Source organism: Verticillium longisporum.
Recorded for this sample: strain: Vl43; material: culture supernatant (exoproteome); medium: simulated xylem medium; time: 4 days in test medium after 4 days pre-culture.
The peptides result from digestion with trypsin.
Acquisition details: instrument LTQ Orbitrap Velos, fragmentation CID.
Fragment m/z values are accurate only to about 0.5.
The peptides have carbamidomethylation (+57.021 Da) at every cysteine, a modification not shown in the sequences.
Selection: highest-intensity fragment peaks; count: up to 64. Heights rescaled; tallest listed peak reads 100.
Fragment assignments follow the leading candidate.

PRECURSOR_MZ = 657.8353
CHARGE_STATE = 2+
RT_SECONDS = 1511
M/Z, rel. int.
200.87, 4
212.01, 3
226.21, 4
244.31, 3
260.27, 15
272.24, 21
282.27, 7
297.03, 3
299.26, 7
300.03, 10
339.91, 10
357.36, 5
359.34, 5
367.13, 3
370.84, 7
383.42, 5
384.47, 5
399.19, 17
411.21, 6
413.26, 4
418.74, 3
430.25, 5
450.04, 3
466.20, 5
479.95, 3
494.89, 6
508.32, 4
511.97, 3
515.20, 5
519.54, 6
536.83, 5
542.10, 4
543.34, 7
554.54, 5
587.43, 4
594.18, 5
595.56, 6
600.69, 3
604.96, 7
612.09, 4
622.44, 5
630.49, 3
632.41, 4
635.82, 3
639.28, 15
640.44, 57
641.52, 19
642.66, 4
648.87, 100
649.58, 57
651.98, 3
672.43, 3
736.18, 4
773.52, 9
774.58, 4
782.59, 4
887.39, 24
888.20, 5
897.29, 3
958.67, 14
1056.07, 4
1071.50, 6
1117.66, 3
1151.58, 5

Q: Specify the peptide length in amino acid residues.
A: A total of 12 residues.

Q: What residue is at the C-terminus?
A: The residue is lysine (K).

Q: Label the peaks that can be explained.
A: 260.27 [y2 +IK]; 430.25 [y4 +GI]; 773.52 [y7 +NND]; 887.39 [y8 +N]; 958.67 [y9 +A]; 244.31 [b2 +QD]; 357.36 [b3 +I]; 413.26 [y4-NH3]; 226.21 [b2-H2O]; 411.21 [b4-NH3]; 639.28 [b6-NH3]; 1151.58 [b11-NH3]; 648.87 [p-H2O^2]; 774.58 [y7 13C]; 888.20 [y8 13C]

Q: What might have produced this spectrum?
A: QDIANNNDGIIK
Reliability: 0.99

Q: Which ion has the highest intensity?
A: What appears at m/z 648.87 is p-H2O^2, namely the whole peptide after loss of water.

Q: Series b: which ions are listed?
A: b2 and b3.

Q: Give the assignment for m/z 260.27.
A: Peak at m/z 260.27, assigned y2: the last 2 residues (IK), charge 1+.